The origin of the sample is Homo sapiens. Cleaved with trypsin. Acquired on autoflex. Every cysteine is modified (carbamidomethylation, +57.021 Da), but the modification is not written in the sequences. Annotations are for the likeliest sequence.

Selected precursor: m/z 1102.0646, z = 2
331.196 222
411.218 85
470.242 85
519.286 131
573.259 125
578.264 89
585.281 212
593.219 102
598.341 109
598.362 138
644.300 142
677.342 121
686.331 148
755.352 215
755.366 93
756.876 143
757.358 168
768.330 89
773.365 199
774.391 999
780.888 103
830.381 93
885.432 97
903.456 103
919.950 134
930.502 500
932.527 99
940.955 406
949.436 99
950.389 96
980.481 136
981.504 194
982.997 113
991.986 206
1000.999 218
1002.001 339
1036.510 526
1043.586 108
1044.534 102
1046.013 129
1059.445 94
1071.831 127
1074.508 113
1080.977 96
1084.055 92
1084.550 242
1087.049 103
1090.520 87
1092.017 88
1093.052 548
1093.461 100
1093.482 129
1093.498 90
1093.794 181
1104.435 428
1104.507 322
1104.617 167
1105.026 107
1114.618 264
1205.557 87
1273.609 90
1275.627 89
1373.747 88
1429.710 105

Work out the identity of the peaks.
331.196 [y3 +QAL] | 519.286 [y5 +ST] | 677.342 [y7 +SA] | 774.391 [y8 +P] | 930.502 [y9 +R] | 1043.586 [y10 +L] | 1114.618 [y11 +A] | 1373.747 [y14 +GTT] | 585.281 [b5] | 686.331 [b6 +T] | 773.365 [b7 +S] | 830.381 [b8 +G] | 1273.609 [b13] | 1429.710 [b14 +R] | 1000.999 [b20^2] | 1036.510 [b21^2 +A] | 757.358 [y8-NH3] | 755.352 [b7-H2O] | 755.366 [b15-NH3^2] | 991.986 [b20-H2O^2] | 1093.052 [prec-H2O^2]

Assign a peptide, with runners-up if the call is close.
IEVQDTSGGTTALRPSASTQAL
Confidence: 0.99